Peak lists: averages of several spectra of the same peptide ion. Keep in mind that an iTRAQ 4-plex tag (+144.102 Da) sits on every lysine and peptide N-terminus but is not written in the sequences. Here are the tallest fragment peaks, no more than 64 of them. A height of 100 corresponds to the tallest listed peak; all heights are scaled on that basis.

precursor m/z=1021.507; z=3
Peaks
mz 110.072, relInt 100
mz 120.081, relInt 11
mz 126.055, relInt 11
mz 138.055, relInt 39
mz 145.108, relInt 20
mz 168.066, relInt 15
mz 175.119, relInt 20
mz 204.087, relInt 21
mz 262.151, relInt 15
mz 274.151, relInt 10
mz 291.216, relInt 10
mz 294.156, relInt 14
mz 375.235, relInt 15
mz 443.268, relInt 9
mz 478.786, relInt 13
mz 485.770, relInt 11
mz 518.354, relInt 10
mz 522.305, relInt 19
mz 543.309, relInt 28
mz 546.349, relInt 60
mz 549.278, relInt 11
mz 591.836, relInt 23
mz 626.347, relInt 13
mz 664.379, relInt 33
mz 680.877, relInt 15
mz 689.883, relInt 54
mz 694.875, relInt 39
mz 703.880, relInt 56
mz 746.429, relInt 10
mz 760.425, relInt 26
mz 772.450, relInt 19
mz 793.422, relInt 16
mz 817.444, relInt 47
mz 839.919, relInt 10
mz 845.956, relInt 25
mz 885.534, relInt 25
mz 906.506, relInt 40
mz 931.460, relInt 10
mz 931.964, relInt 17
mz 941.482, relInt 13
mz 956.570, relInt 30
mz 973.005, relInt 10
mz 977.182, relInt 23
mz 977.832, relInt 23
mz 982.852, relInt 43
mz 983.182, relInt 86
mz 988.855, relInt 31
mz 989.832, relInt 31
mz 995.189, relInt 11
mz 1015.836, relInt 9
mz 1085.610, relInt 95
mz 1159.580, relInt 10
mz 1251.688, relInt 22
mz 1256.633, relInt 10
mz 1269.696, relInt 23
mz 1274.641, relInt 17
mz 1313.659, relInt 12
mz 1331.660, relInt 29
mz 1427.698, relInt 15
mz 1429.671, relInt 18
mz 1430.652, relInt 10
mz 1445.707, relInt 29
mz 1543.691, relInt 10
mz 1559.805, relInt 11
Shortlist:
1. EKPELAEPSHLNGPSS(+79.97)DLEAAFLSR | uncertain, 60%
2. EKPELAEPSHLNGPS(+79.97)SDLEAAFLSR | uncertain, 40%
Positional isomers that this scan does not fully resolve.
From protein: Serine/threonine-protein kinase WNK1 (Wnk1, P83741); Position in protein: 1992-2016
Annotated peaks (first sequence):
110.072,Imm-H
1085.610,b7
546.349,b2
703.880,b10^2
817.444,b12^2
906.506,y8
694.875,b10-18^2
664.379,y6
988.855,precursor-98^3
956.570,b6
1445.707,y14-98
1331.660,y13-98
543.309,b7^2
760.425,b11^2
885.534,b5
845.956,b13^2
591.836,b8^2
1269.696,b9
1251.688,b9-18
175.119,y1
145.108,cleaved tag
522.305,y4
772.450,b4
1274.641,y12-98
793.422,y7
375.235,y3
262.151,y2
478.786,b6^2
626.347,b9-18^2
120.081,Imm-F
549.278,PSHLN internal
274.151,b1
518.354,a2
1543.691,y14
1015.836,precursor-17^3
443.268,b5^2

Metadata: Species: Mus musculus. Fragmentation used: HCD.